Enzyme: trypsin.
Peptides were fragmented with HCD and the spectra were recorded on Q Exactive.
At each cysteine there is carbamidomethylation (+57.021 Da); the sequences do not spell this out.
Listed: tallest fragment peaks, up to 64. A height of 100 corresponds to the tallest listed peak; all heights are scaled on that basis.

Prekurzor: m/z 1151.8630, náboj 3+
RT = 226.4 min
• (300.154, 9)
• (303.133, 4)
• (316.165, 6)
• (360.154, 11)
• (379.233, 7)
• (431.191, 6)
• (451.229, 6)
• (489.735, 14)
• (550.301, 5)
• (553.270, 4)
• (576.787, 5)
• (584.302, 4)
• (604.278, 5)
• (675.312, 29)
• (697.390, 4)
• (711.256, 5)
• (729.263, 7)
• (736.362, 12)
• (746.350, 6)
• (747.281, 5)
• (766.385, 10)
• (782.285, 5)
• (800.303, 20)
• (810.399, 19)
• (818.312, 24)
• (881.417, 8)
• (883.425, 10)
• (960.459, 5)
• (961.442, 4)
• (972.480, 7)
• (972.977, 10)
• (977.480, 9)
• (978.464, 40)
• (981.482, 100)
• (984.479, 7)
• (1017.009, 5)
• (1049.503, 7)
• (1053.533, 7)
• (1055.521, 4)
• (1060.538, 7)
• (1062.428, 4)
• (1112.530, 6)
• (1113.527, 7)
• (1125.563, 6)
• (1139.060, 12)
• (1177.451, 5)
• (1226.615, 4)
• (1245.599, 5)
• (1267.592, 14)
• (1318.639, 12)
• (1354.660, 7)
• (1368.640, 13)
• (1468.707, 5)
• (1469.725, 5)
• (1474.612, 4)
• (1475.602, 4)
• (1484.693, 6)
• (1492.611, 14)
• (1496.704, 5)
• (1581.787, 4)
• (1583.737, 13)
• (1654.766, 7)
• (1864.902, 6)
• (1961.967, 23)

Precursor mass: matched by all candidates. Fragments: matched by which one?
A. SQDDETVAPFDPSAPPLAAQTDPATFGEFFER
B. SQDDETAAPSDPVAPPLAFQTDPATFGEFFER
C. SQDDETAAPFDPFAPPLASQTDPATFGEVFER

C, namely SQDDETAAPFDPFAPPLASQTDPATFGEVFER.

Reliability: secure, 99%
Fragment matches: 303.133 is a3+; 316.165 is internal-APF; 360.154 is internal-PFD; 379.233 is internal-APPL; 431.191 is internal-APFD; 451.229 is y3+; 550.301 is y4+; 576.787 is y10++; 604.278 is internal-PFDPF; 675.312 is internal-PFDPFA; 729.263 is b7-H2O+; 736.362 is y6+; 747.281 is b7+; 800.303 is b8-H2O+; 818.312 is b8+; 883.425 is y7+; 972.480 is y18-H2O++; 972.977 is y18-NH3++; 981.482 is y18++; 984.479 is y8+; 1017.009 is y19++; 1055.521 is y9+; 1062.428 is b10+; 1139.060 is y21++; 1177.451 is b11+; 1267.592 is y11+; 1318.639 is y24++; 1368.640 is y12+; 1474.612 is b14-H2O+; 1475.602 is b14-NH3+; 1492.611 is b14+; 1496.704 is y13+; 1583.737 is y14+; 1654.766 is y15+; 1864.902 is y17+; 1961.967 is y18+